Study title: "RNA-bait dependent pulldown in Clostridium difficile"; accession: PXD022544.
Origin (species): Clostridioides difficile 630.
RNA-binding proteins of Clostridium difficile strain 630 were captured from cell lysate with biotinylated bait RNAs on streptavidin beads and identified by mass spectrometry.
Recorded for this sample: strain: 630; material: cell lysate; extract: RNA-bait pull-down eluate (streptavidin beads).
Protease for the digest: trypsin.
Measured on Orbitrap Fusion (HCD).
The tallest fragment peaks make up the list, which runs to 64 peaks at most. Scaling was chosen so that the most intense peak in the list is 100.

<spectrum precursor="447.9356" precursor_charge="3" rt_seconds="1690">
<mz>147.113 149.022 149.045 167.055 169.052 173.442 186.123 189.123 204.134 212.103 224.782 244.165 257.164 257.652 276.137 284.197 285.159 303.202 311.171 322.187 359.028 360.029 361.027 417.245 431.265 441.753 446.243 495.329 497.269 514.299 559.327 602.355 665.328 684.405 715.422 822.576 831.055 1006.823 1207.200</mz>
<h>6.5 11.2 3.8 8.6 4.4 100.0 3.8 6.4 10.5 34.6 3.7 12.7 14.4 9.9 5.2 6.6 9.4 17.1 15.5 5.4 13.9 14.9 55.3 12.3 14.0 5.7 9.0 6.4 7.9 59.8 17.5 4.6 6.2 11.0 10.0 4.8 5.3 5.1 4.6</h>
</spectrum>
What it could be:
- M[Oxidation]KLGIVGLPNVGK - very strong
Calculated monoisotopic mass: 1340.7850 Da; Bond coverage: 10 of 12; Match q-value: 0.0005; Protein: Ribosome-binding ATPase YchF (ychF, Q182Z7); Position in protein: 1-13; Species: Clostridioides difficile; Precursor neutral mass: 1340.785 Da
Peaks accounted for:
mz,ion
514.299,y5
559.327,b5
303.202,y3
311.171,internal-PNV
417.245,y4
684.405,y7
204.134,y2
715.422,b7
257.652,y5²⁺
446.243,b4
497.269,y5-NH3
284.197,internal-LGI
147.113,y1
495.329,b5-CH4SO
276.137,b2
186.123,y2-H2O